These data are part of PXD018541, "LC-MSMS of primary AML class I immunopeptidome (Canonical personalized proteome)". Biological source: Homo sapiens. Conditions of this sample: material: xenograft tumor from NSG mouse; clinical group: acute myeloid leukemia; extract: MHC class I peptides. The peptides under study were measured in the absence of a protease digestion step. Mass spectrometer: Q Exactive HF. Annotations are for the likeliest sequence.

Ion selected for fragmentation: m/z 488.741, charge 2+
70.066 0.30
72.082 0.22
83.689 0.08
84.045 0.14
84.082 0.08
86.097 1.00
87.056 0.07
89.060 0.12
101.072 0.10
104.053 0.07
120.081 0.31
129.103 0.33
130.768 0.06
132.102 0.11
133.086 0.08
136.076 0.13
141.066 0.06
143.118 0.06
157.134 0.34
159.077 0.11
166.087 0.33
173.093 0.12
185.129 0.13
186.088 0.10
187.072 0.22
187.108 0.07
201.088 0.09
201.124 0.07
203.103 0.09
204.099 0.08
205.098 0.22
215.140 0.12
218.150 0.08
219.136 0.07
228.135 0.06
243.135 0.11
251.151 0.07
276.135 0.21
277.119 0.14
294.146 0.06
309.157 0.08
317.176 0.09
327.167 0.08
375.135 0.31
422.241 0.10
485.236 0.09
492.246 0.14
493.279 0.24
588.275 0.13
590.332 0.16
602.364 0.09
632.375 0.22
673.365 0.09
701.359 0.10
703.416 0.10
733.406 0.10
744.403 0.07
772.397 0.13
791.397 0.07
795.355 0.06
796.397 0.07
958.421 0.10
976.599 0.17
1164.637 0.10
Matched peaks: imm L/I 86.097; y1 166.087; imm F 120.081; imm P 70.066; b2 187.072; y2-H2O 276.135; imm E-H2O 84.045; y4 492.246; y2-NH3 277.119; y7-H2O 772.397; a2 159.077; imm Q 101.072; b5 485.236; int. PTQ 327.167; int. PTQ-H2O 309.157; imm N 87.056; y2 294.146
Putative IDs:
  GELNAPTQF: 0.99
Elemental formula: C43H65N11O15; Cleavages seen: 4 of 8; Protein match: Nucleoporin p54 (NUP54, Q7Z3B4); Location: 419-427; Precursor neutral mass: 975.467 Da; Residues the ladder does not order: G1-E2, L3-A5, P6-T7